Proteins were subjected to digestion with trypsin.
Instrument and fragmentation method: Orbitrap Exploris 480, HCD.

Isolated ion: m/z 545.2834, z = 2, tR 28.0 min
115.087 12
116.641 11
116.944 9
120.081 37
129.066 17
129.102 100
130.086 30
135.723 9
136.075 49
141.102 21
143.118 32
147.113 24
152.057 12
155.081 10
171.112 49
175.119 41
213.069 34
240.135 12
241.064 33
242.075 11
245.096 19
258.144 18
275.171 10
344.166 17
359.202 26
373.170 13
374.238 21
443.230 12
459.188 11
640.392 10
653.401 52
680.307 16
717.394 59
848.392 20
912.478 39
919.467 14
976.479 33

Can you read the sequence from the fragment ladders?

The precursor appears at m/z 545.2834 with charge 2+; its neutral mass is 1088.552 Da.

From a start of water plus a proton (19.018), the y ions read from the C-terminal end:
y1 147.113: +128.095 = K
y2 275.171: +128.058 = Q
y3 374.238: +99.067 = V
y 717.394: +343.156 = a stretch that the mass alone does not identify
y 919.467: +202.073 = a gap (could be A + M, or D + S, in either order)
y 976.479: +57.012 = G
From the last y ion to the intact peptide (MH+): 113.08 = L/I

Here is the b series, read from the N-terminus and starting from a proton (1.007):
b2 171.112: +170.105 = a gap (could be A + V, or G + L/I, in either order)
b3 258.144: +87.032 = S
b4 373.170: +115.026 = D

These steps get as far as LGSD(343.156 Da)VQK, leaving the gaps open. Leu and Ile weigh the same, so both are written L.

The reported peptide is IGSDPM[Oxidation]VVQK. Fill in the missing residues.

Gap 343.156 -> PM[Oxidation]V (343.157)
Peptide mass: 1088.554 Da (calculated).

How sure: probable
Matched peaks: 147.113 y1 | 275.171 y2 | 374.238 y3 | 717.394 y6 | 359.202 y6 2+ | 919.467 y8 | 976.479 y9 | 171.112 b2 | 258.144 b3 | 373.170 b4 | 129.102 y1-H2O | 130.086 y1-NH3 | 653.401 y6-CH4SO | 912.478 y9-CH4SO | 240.135 b3-H2O | 143.118 a2 | 344.166 int. PM[Oxidation]V | 443.230 int. PM[Oxidation]VV | 459.188 int. DPM[Oxidation]V